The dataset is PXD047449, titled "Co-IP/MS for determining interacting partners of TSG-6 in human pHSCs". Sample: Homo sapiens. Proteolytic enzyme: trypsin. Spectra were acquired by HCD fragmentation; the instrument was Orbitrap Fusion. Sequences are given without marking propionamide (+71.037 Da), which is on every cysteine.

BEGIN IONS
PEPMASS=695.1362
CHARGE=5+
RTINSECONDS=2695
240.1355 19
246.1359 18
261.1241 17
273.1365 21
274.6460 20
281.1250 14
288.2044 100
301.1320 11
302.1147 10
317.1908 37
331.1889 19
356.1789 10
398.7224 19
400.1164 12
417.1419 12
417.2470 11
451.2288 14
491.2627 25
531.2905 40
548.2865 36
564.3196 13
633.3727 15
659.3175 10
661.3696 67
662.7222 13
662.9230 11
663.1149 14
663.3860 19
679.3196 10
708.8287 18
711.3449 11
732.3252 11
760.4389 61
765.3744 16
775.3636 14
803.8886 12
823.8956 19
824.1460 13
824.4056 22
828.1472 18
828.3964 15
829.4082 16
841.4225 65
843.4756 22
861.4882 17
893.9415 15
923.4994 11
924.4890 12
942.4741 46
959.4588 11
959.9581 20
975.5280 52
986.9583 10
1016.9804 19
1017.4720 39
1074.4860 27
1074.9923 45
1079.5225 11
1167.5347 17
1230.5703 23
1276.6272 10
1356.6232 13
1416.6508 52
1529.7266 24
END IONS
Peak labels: y2 +LR (288.20) | y3 +E (417.25) | y4 +N (531.29) | y6 +FY (841.42) | y9 +HHS(+27.99) (1230.57) | y10 +W (1416.65) | y10++ (708.83) | y11 +I (1529.73) | y11++ (765.37) | y13++ +EK (893.94) | y14++ +M (959.46) | y15++ +D (1016.98) | y16++ +D (1074.49) | y17++ +W (1167.53) | b2 +YP (261.12) | b8 (923.50) | y6-NH3 (824.41) | b6-H2O (679.32) | b12-H2O++ (711.34) | int. WDD (417.14) | y14++ M+1 (959.96) | y16++ M+1 (1074.99)
Peptide candidates:
- YPIEHGIITNWDDMEKIWHHS(+27.99)FYNELR - 0.85
Molecular formula: C160H223N41O45S | Calculated mass: 3470.6142 Da | Precursor mass error: +8.7 ppm | Explained intensity: 41% | Cleavages seen: 14 of 26 | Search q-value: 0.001 | Measured neutral mass: 3470.645 Da | Order not fixed by the main ion series: Y1-P2, I3-I8, T9-N10, E15-K16, H19-S21, F22-Y23, L26-R27